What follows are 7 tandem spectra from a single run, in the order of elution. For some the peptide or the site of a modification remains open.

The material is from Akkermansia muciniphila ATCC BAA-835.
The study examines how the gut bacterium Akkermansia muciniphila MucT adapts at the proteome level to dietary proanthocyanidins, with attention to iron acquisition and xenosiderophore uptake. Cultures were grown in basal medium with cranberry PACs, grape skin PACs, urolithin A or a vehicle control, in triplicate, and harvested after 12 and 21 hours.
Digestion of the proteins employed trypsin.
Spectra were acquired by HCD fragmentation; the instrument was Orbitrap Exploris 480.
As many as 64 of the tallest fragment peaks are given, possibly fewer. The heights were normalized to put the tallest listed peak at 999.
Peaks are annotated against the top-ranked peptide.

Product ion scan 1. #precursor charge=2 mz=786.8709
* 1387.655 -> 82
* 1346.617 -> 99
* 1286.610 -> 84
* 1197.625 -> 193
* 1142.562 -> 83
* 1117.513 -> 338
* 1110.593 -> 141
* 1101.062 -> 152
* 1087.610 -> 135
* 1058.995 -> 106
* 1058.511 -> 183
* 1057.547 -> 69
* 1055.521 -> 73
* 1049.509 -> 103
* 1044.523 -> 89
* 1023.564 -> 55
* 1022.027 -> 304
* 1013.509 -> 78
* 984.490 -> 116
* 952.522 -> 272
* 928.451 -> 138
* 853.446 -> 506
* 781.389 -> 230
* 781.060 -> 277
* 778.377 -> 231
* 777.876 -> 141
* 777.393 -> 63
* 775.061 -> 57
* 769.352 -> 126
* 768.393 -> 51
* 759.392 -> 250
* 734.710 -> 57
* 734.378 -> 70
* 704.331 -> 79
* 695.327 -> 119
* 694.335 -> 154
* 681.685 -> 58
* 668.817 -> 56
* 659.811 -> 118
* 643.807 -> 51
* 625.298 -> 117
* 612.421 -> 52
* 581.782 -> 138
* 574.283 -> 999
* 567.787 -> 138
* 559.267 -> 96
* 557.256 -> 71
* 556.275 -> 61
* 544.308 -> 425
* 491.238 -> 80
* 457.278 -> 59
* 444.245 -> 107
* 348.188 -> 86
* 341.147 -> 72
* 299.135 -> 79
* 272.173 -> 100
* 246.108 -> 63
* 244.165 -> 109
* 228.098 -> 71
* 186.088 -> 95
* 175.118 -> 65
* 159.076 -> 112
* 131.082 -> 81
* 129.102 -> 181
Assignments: 175.118 [y1]; 491.238 [y4]; 853.446 [y7]; 984.490 [y8]; 1055.521 [y9]; 1142.562 [y10]; 1286.610 [y12]; 643.807 [y12^2+]; 1387.655 [y13]; 694.335 [y13^2+]; 186.088 [b2]; 777.876 [p-H2O^2+]; 778.377 [p-H2O^2+ iso1]
Rank 1: GQTGSSAMPHKMNAR
Confidence: 99%

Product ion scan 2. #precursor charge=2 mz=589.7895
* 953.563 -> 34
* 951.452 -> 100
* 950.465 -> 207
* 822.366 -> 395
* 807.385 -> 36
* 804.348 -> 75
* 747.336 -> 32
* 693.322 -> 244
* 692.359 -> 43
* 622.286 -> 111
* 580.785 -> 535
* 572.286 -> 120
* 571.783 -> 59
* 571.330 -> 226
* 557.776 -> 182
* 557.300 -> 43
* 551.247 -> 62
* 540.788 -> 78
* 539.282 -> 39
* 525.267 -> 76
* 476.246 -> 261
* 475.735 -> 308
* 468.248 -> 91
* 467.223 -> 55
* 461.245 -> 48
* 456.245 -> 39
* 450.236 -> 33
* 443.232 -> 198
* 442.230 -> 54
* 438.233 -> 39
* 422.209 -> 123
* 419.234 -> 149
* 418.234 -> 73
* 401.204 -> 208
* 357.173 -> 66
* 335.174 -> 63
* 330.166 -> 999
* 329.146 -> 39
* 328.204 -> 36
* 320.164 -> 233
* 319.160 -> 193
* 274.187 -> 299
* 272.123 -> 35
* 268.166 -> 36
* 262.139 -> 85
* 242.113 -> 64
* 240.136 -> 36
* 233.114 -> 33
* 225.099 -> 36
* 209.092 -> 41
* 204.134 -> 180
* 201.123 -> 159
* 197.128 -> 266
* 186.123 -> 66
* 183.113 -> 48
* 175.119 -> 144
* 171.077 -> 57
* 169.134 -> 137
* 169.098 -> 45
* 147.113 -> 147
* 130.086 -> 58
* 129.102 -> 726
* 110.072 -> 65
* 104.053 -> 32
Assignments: 147.113 [y1]; 204.134 [y2]; 335.174 [y3]; 422.209 [y4]; 551.247 [y5]; 622.286 [y6]; 693.322 [y7]; 822.366 [y8]; 950.465 [y9]; 475.735 [y9^2+]; 525.267 [y10^2+]; 557.300 [b5]; 129.102 [y1-H2O]; 130.086 [y1-NH3]; 186.123 [y2-H2O]; 804.348 [y8-H2O]; 467.223 [y9-NH3^2+]; 468.248 [b4-H2O]; 539.282 [b5-H2O]; 201.123 [a2]; 580.785 [p-H2O^2+]; 272.123 [int. EAA]; 104.053 [imm(M)]
Rank 1: EVKEAAESMGK
Confidence: 99%

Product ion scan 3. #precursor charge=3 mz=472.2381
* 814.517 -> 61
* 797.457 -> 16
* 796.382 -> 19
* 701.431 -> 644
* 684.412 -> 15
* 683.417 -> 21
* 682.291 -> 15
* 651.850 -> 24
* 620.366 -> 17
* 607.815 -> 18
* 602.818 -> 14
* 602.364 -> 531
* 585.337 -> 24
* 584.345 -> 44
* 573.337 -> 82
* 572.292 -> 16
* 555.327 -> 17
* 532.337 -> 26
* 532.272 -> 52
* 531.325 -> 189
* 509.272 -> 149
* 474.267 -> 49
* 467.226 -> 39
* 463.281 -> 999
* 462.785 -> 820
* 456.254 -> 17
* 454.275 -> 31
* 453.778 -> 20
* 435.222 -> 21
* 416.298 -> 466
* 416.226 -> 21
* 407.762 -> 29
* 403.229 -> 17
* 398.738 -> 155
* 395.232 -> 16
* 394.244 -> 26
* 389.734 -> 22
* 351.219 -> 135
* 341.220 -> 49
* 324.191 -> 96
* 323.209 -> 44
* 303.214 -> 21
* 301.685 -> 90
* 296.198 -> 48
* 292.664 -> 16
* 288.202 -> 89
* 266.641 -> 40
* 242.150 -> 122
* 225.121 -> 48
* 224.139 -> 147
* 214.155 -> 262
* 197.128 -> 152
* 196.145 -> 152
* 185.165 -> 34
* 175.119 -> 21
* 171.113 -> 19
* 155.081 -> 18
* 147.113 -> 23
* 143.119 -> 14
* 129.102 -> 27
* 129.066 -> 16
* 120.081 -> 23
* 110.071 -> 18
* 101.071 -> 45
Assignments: 147.113 [y1]; 435.222 [y5]; 532.272 [y6]; 266.641 [y6^2+]; 796.382 [y8]; 467.226 [y9^2+]; 572.292 [y11^2+]; 607.815 [y12^2+]; 129.102 [y1-H2O]; 110.071 [imm(H)]
Rank 1: EAAPLHYTPGSSGK
Confidence: 90%
Probably mixed in: QLVADLRK (2+), giving 242.150 [b2]; 303.214 [y2]; 341.220 [b3]; 416.298 [y3]; 531.325 [y4]; 602.364 [y5]; 701.431 [y6]; 814.517 [y7]

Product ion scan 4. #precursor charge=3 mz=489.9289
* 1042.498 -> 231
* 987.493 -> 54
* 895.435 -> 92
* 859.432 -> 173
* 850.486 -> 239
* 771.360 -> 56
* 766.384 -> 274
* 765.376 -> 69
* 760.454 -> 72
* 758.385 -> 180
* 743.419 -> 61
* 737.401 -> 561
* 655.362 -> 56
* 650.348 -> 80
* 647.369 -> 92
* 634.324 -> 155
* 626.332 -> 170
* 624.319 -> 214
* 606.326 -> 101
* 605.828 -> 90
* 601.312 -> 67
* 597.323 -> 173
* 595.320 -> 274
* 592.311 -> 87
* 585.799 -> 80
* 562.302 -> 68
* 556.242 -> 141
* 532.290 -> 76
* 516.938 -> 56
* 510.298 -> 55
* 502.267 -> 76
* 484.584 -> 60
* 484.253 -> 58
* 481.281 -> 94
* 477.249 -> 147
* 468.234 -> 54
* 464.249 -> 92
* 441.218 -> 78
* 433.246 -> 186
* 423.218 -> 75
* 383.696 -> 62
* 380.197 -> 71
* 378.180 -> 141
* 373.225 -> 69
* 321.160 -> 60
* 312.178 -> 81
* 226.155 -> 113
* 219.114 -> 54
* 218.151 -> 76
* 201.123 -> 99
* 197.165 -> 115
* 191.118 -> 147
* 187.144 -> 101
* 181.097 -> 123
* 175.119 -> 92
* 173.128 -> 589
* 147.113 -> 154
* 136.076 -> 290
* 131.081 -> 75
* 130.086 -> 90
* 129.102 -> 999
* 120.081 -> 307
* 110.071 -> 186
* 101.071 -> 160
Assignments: 175.119 [y1]; 312.178 [y2]; 441.218 [y3]; 556.242 [y4]; 766.384 [y6]; 383.696 [y6^2+]; 895.435 [y7]; 1042.498 [y8]; 585.799 [y9^2+]; 634.324 [y10^2+]; 423.218 [y10^3+]; 201.123 [b2]; 173.128 [a2]; 484.253 [p-NH3^3+]; 373.225 [int. PKF]; 502.267 [int. PKFE]; 110.071 [imm(H)]; 120.081 [imm(F)]; 484.584 [p-NH3^3+ iso1]
Rank 1: TVPKFEPLDEHR
Confidence: 90%

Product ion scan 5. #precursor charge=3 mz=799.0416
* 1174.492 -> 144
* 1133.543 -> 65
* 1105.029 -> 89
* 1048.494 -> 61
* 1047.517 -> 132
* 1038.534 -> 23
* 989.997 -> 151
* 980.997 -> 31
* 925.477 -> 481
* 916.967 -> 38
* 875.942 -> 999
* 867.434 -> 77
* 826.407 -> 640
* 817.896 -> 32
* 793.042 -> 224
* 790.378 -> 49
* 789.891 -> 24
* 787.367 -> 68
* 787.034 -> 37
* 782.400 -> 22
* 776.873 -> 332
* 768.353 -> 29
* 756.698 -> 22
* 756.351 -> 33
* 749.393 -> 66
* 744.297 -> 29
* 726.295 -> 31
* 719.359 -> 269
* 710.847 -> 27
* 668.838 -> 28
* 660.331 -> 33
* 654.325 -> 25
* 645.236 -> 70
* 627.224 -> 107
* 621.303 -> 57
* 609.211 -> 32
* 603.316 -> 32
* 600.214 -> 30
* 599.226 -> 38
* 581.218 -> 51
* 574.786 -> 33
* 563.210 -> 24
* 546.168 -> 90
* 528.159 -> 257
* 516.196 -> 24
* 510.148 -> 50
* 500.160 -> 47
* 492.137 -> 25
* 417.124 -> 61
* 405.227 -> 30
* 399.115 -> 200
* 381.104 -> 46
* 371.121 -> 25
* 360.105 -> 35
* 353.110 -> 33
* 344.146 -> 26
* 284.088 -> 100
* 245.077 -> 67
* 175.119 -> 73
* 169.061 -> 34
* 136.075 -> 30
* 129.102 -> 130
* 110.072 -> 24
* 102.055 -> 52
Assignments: 175.119 [y1]; 405.227 [y3]; 621.303 [y5]; 749.393 [y6]; 603.316 [y9^2+]; 668.838 [y10^2+]; 719.359 [y11^2+]; 776.873 [y12^2+]; 826.407 [y13^2+]; 875.942 [y14^2+]; 925.477 [y15^2+]; 989.997 [y16^2+]; 1047.517 [y17^2+]; 1105.029 [y18^2+]; 1133.543 [y19^2+]; 417.124 [b4]; 546.168 [b5]; 645.236 [b6]; 744.297 [b7]; 660.331 [y10-NH3^2+]; 710.847 [y11-NH3^2+]; 768.353 [y12-NH3^2+]; 817.896 [y13-NH3^2+]; 867.434 [y14-NH3^2+]; 916.967 [y15-NH3^2+]; 980.997 [y16-H2O^2+]; 169.061 [b2-H2O]; 284.088 [b3-H2O]; 399.115 [b4-H2O]; 528.159 [b5-H2O]; 627.224 [b6-H2O]; 726.295 [b7-H2O]; 102.055 [a1]; 793.042 [p-H2O^3+]; 245.077 [int. DE]; 344.146 [int. DEV]; 360.105 [int. DDE]; 110.072 [imm(H)]; 136.075 [imm(Y)]
Rank 1: EGDDEVVVDTMRYHKSEMVR
Confidence: 99%

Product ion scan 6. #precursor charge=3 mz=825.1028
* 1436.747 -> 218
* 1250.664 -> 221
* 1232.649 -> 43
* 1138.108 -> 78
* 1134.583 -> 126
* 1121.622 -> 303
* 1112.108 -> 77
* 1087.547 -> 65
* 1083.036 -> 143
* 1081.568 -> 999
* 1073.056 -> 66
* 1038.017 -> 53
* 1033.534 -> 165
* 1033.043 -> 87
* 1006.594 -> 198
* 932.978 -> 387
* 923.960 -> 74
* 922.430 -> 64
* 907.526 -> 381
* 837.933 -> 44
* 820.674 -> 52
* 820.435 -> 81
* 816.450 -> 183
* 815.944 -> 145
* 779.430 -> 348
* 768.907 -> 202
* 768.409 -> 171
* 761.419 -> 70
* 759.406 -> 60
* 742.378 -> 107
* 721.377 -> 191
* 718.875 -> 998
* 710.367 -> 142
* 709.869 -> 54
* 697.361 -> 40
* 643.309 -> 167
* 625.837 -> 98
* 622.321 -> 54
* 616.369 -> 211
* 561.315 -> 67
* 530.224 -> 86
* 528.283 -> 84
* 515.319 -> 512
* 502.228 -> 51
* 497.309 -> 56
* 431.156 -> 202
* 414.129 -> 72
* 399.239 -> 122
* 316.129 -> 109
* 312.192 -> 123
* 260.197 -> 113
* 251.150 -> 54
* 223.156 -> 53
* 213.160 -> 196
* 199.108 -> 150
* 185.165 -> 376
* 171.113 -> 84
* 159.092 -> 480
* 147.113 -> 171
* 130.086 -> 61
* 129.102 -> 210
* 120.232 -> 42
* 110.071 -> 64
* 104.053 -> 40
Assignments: 820.435 [y14^2+]; 932.978 [y17^2+]; 1033.043 [y19^2+]; 1081.568 [y20^2+]; 721.377 [y20^3+]; 1138.108 [y21^2+]; 199.108 [b2]; 312.192 [b3]; 923.960 [y17-H2O^2+]; 1073.056 [y20-NH3^2+]; 816.450 [b9-H2O]; 171.113 [a2]; 104.053 [imm(M)]; 110.071 [imm(H)]
Rank 1: TPIPSLPGAHQRENAALALETMR
Confidence: 60%
Probably mixed in: LVWEDVKYTPGTLK (2+), giving 147.113 [y1]; 213.160 [b2]; 260.197 [y2]; 399.239 [b3]; 515.319 [y5]; 528.283 [b4]; 616.369 [y6]; 643.309 [b5]; 742.378 [b6]; 779.430 [y7]; 907.526 [y8]; 1006.594 [y9]; 1033.534 [b8]; 1121.622 [y10]; 1134.583 [b9]; 1250.664 [y11]; 1436.747 [y12]

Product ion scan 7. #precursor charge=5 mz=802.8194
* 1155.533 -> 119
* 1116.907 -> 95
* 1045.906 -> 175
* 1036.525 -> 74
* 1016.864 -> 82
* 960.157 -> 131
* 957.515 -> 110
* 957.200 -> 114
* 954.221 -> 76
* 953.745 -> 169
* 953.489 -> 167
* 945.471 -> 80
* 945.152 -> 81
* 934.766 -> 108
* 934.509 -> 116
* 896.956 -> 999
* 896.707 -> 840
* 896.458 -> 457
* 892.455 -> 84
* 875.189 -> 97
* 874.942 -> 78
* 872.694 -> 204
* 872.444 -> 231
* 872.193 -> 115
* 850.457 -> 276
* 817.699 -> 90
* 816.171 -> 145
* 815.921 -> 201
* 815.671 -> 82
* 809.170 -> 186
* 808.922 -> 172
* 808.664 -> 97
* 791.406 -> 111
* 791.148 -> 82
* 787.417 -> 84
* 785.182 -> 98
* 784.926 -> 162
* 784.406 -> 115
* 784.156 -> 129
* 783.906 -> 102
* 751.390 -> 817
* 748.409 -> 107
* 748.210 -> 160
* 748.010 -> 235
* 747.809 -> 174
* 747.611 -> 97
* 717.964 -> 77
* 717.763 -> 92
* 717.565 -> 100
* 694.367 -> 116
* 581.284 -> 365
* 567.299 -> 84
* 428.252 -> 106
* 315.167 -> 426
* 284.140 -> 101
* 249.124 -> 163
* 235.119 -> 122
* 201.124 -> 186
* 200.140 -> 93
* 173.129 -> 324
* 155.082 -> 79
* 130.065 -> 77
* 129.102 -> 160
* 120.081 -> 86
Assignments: 581.284 [y4]; 694.367 [y5]; 751.390 [y6]; 850.457 [y7]; 567.299 [y9^2+]; 1116.907 [y28^3+]; 201.124 [b2]; 315.167 [b3]; 428.252 [b4]; 957.515 [y16-H2O^2+]; 173.129 [a2]; 120.081 [imm(F)]
Rank 1: SLNLPHDWGVEGPFRMEIENRTGKLPWVGIGWYR
Confidence: 90%